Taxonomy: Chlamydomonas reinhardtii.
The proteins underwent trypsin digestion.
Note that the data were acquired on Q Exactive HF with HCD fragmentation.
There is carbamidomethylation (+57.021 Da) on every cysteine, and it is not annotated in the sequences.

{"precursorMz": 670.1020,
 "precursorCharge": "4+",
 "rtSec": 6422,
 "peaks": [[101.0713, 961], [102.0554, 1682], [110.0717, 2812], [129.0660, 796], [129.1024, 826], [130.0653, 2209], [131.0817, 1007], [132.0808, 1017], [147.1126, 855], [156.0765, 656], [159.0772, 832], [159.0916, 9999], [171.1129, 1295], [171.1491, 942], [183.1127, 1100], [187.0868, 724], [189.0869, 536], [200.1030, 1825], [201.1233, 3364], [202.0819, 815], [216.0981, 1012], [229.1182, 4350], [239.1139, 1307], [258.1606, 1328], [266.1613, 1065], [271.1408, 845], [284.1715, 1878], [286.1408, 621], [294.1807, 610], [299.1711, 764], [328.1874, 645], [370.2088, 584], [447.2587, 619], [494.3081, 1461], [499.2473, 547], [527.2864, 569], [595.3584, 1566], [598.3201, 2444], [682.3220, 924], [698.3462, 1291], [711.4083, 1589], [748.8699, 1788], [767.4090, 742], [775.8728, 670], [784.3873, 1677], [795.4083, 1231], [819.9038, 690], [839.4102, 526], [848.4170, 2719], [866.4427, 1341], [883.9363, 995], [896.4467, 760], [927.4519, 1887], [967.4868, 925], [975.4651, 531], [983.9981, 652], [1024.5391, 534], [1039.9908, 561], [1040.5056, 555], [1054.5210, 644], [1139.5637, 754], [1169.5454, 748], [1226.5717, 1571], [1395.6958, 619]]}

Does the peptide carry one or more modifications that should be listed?
No reportable modification.

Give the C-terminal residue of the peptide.
K, lysine.

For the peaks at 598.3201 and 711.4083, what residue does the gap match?
The two peaks differ by 113.0882; this matches leucine or isoleucine (L/I), residue mass 113.0841.

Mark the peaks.
101.0713,Q immonium
102.0554,E immonium
110.0717,H immonium
129.0660,internal-AG
129.1024,y1-H2O
131.0817,internal-SA-CO
147.1126,y1
159.0772,internal-SA
171.1129,internal-VA
200.1030,internal-AQ
201.1233,a2
216.0981,internal-SAG
229.1182,b2
266.1613,y2-H2O
271.1408,internal-AQA
284.1715,y2
299.1711,internal-VAQ
328.1874,b3
370.2088,internal-VAQA
494.3081,y4
527.2864,b5
595.3584,y5
598.3201,b6
698.3462,y13++
711.4083,b7
748.8699,y14++
767.4090,y7
775.8728,y15-NH3++
784.3873,y15++
819.9038,y16++
839.4102,y17-H2O++
848.4170,y17++
883.9363,y18++
896.4467,y8
927.4519,y19++
983.9981,y20++
1024.5391,y9
1139.5637,y10
1395.6958,y13

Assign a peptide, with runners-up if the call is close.
  VEVAQALLSAGAATGAQDKEGDTPLHK (very strong)

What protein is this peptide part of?
Uncharacterized protein (CHLRE_17g735350v5, A0A2K3CRC2), residues 295 to 321.